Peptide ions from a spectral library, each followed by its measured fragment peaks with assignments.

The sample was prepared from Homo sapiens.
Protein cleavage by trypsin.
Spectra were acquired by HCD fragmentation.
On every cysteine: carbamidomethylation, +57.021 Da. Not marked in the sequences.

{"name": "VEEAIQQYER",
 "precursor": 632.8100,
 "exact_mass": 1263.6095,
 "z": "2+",
 "mz": [101.071, 102.055, 110.072, 115.087, 120.081, 127.087, 129.066, 129.102, 130.086, 136.076, 137.103, 137.116, 147.113, 155.081, 155.127, 158.092, 173.128, 175.119, 185.127, 187.144, 195.076, 201.087, 201.123, 204.134, 205.637, 205.643, 212.103, 214.086, 226.155, 229.118, 234.169, 240.098, 241.082, 249.160, 257.124, 259.093, 330.130, 353.182, 358.160, 429.198, 467.224, 559.797, 568.807, 574.807, 583.312, 583.812, 595.283, 596.279, 600.285, 601.289, 706.314, 723.342, 785.851, 804.374, 814.864, 836.426, 862.889, 907.463, 912.467, 929.458, 937.471, 971.466, 1036.505, 1165.547],
 "intensity": [22, 25, 24, 9, 40, 10, 26, 33, 12, 53, 10, 21, 17, 13, 10, 7, 9, 30, 32, 7, 8, 7, 60, 7, 18, 13, 7, 7, 7, 63, 11, 25, 11, 8, 7, 7, 8, 14, 15, 10, 11, 7, 34, 27, 10, 100, 21, 10, 9, 16, 10, 56, 11, 7, 8, 33, 7, 35, 8, 8, 10, 7, 58, 9],
 "assignment": ["imm(Q)", "imm(E)", "", "", "", "", "", "", "", "imm(Y)", "", "", "", "", "", "y(1)-NH3", "", "y(1)", "", "", "", "", "a(2)", "", "", "", "", "", "", "b(2)", "", "", "", "", "", "", "internal-EEA", "", "b(3)", "b(4)", "y(3)", "", "", "", "", "", "y(4)", "", "", "", "y(5)-NH3", "y(5)", "", "", "", "y(6)", "", "y(7)", "", "", "", "", "y(8)", "y(9)"]}
Conf.: 99%

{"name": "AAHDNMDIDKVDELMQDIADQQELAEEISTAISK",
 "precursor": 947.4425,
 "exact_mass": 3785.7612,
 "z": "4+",
 "mz": [101.071, 102.055, 147.112, 200.139, 228.134, 234.144, 244.093, 258.109, 347.227, 357.177, 418.263, 456.246, 481.816, 501.285, 519.306, 562.320, 606.346, 678.825, 719.438, 784.351, 833.368, 836.378, 848.471, 849.873, 868.358, 876.050, 876.385, 913.909, 914.874, 917.948, 925.425, 932.440, 971.415, 977.512, 984.389, 1001.559, 1027.969, 1028.465, 1028.949, 1048.552, 1063.478, 1080.044, 1120.993, 1129.997, 1136.569, 1137.535, 1161.627, 1162.662, 1185.023, 1185.526, 1193.105, 1210.529, 1242.644, 1249.571, 1290.672, 1307.148, 1307.665, 1313.599, 1314.054, 1355.661, 1370.612, 1372.739, 1535.681, 1840.875],
 "intensity": [14, 15, 10, 54, 72, 35, 18, 12, 13, 55, 10, 23, 49, 32, 10, 16, 40, 11, 21, 34, 14, 14, 40, 22, 11, 19, 33, 22, 10, 14, 11, 12, 84, 65, 10, 100, 31, 66, 25, 72, 30, 18, 30, 12, 39, 12, 27, 15, 14, 32, 39, 9, 25, 15, 26, 20, 60, 10, 31, 10, 10, 14, 14, 14],
 "assignment": ["imm(Q)", "imm(E)", "y(1)", "", "", "y(2)", "", "", "y(3)", "internal-QDI", "y(4)", "", "", "", "y(5)", "", "y(6)", "", "y(7)", "b(14)++", "", "", "y(8)", "b(15)++", "b(8)", "b(23)+++", "b(23)+++ isotope", "b(16)++", "", "", "", "", "b(17)++", "y(9)", "", "", "b(18)++", "b(18)++ isotope", "", "y(10)", "b(19)++", "", "b(20)++", "", "", "", "y(11)", "", "b(21)++", "b(21)++ isotope", "", "b(11)", "", "", "y(12)", "", "", "", "", "", "", "", "", ""]}
Conf.: 90%

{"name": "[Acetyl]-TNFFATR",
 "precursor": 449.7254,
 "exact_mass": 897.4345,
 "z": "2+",
 "mz": [110.072, 112.085, 116.071, 120.081, 127.050, 129.066, 129.103, 130.065, 136.077, 143.083, 153.066, 158.093, 168.077, 169.061, 170.060, 171.077, 175.119, 187.145, 195.076, 196.073, 212.104, 213.088, 214.083, 223.072, 230.113, 234.124, 240.099, 241.083, 258.109, 259.141, 262.121, 267.149, 276.168, 295.144, 298.120, 316.131, 324.141, 330.178, 340.038, 342.145, 347.205, 360.157, 361.171, 370.142, 405.175, 418.116, 435.704, 436.199, 444.455, 444.481, 444.549, 444.604, 477.246, 489.214, 494.274, 507.225, 606.256, 624.325, 641.342, 651.333, 685.407, 738.358, 755.386, 780.380],
 "intensity": [2, 2, 22, 25, 3, 4, 3, 5, 2, 2, 4, 3, 3, 2, 5, 13, 14, 3, 2, 4, 5, 6, 8, 3, 3, 5, 16, 12, 27, 7, 3, 3, 12, 2, 2, 3, 2, 4, 1, 14, 68, 8, 5, 2, 2, 1, 8, 1, 2, 2, 17, 2, 2, 8, 77, 6, 2, 2, 100, 4, 3, 12, 23, 2],
 "assignment": ["", "", "a(1)", "imm(F)", "", "", "", "", "", "", "", "y(1)-NH3", "", "", "", "", "y(1)", "", "", "", "", "", "", "", "a(2)", "internal-NF-CO", "b(2)-H2O", "b(2)-NH3", "b(2)", "y(2)-NH3", "internal-NF", "internal-FF-CO", "y(2)", "internal-FF", "", "", "", "y(3)-NH3", "", "", "y(3)", "", "", "", "b(3)", "", "", "", "", "", "", "", "y(4)-NH3", "", "y(4)", "", "b(5)-NH3", "", "y(5)", "", "", "y(6)-NH3", "y(6)", ""]}
Conf.: 99%